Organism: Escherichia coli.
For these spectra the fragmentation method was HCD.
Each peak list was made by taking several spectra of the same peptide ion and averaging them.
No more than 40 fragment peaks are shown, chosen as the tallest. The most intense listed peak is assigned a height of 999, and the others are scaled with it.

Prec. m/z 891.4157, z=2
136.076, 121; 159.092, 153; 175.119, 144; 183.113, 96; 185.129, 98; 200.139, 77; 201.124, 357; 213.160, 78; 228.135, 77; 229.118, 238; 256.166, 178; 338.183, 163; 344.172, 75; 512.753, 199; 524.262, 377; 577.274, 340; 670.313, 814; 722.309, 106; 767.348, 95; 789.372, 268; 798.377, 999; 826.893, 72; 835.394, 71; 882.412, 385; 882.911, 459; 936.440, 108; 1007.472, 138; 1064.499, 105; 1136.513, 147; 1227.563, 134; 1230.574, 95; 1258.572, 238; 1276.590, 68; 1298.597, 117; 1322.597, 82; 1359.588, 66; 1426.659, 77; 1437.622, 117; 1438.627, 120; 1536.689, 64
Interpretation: EVVDWETRNEYRW
Confidence: 0.99
Modifications: none
Calculated mass: 1780.8169 Da
Bonds covered: 8 of 12
Protein's organism: Escherichia coli
What each peak is: 524.262 y3 | 767.348 y5 | 512.753 y7(2+) | 577.274 y8(2+) | 670.313 y9(2+) | 826.893 y12(2+) | 229.118 b2 | 1258.572 b10 | 789.372 b12(2+) | 344.172 y2-NH3 | 1007.472 y7-NH3 | 1136.513 y8-NH3 | 1322.597 y9-NH3 | 1437.622 y10-NH3 | 1536.689 y11-NH3 | 201.124 a2 | 1230.574 a10 | 882.412 precursor-H2O(2+) | 882.911 precursor-NH3(2+) | 136.076 imm(Y) | 159.092 imm(W) | 1438.627 y10-NH3 M+1